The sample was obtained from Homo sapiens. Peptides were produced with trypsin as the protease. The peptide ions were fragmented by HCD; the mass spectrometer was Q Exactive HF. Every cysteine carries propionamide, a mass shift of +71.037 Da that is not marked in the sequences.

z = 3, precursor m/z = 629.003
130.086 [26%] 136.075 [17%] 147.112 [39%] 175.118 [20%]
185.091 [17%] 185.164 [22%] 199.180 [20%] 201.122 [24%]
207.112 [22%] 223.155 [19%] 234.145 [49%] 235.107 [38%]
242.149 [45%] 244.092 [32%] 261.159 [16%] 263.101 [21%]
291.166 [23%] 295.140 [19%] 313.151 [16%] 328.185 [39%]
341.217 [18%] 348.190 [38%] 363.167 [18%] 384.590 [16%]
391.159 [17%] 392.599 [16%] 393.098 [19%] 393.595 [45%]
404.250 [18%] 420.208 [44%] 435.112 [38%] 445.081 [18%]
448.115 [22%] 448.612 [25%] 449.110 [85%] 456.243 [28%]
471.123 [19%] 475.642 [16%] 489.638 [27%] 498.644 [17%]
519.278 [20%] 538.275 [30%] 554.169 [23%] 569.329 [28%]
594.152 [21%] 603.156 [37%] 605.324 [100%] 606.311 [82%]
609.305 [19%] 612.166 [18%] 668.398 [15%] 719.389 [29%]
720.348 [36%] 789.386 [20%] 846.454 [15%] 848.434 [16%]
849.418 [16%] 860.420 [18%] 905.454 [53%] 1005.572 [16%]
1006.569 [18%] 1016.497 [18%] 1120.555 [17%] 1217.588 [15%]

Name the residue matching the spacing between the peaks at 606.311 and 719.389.
The distance between the peaks is 113.078, which fits the residue mass of leucine or isoleucine (L/I), 113.084.

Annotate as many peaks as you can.
y1 +K: 147.112
y2 +S: 234.145
y4 +GE: 420.208
y5 +V: 519.278
y6 +S: 606.311
y7 +I: 719.389
y8 +E: 848.434
y9 +G: 905.454
y11 +SQ: 1120.555
y12 +P: 1217.588
y12++: 609.305
b2 +LQ: 242.149
b3 +V: 341.217
b4 +D: 456.243
b5 +I: 569.329
b6 +V: 668.398
y1-NH3: 130.086
y6-NH3++: 295.140
y10-NH3: 1016.497
int PSQ: 313.151
int VDI: 328.185

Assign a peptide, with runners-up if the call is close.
{"LQVDIVPSQGEISVGESK": "99%"}

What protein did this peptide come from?
Neural cell adhesion molecule 1 (NCAM1, P13591), residues 20 to 37.

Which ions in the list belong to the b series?
b2, b3, b4, b5 and b6.

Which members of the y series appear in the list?
y1, y2, y4, y5, y6, y7, y8, y9, y11 and y12.

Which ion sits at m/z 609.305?
The ion at m/z 609.305 is y12++, corresponding to the last 12 residues (PSQGEISVGESK), charge 2+.